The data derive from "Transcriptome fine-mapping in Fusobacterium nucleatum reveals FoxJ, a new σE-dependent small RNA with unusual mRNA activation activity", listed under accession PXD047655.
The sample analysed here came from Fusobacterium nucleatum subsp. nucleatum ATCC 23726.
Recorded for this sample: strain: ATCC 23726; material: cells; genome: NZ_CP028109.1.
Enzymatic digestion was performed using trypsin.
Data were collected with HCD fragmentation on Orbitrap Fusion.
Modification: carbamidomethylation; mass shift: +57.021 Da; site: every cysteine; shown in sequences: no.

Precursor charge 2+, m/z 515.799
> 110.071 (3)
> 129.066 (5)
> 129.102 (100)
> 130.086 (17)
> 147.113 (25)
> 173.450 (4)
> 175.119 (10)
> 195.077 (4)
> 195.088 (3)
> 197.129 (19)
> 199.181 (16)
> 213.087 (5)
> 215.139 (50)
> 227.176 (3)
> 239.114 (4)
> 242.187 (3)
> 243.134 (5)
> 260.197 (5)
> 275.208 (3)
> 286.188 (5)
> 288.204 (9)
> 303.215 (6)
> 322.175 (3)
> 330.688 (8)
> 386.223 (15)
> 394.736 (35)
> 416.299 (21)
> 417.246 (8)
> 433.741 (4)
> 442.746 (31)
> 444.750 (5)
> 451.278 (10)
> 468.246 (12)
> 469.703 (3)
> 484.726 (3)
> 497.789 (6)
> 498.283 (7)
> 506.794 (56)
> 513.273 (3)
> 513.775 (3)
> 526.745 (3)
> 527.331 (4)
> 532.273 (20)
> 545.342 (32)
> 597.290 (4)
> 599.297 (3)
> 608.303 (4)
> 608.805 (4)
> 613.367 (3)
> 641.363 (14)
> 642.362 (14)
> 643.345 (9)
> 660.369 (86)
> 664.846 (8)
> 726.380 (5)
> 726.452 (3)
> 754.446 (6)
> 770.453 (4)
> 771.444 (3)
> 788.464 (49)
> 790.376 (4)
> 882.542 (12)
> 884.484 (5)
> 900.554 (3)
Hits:
  EIKDELRK: 99%
Modified residues: none
Molecular formula: C44H79N13O15
Calculated mass: 1029.5819 Da
Matched intensity: 73%
Cleavages seen: 7 of 7
Protein's organism: Fusobacterium nucleatum
Precursor neutral mass: 1029.583 Da
Ion assignments: y1 = 147.113, y2 = 303.215, y3 = 416.299, y4 = 545.342, y5 = 660.369, y5 2+ = 330.688, y6 = 788.464, y6 2+ = 394.736, y7 2+ = 451.278, b2 = 243.134, b7 = 884.484, b7 2+ = 442.746, y1-H2O = 129.102, y1-NH3 = 130.086, y2-NH3 = 286.188, y4-H2O = 527.331, y5-H2O = 642.362, y5-NH3 = 643.345, y5-NH3 2+ = 322.175, y6-H2O = 770.453, y6-NH3 = 771.444, y6-NH3 2+ = 386.223, b4-H2O = 468.246, b5-H2O = 597.290, b7-H2O 2+ = 433.741, a2 = 215.139, precursor-H2O 2+ = 506.794, internal IK = 242.187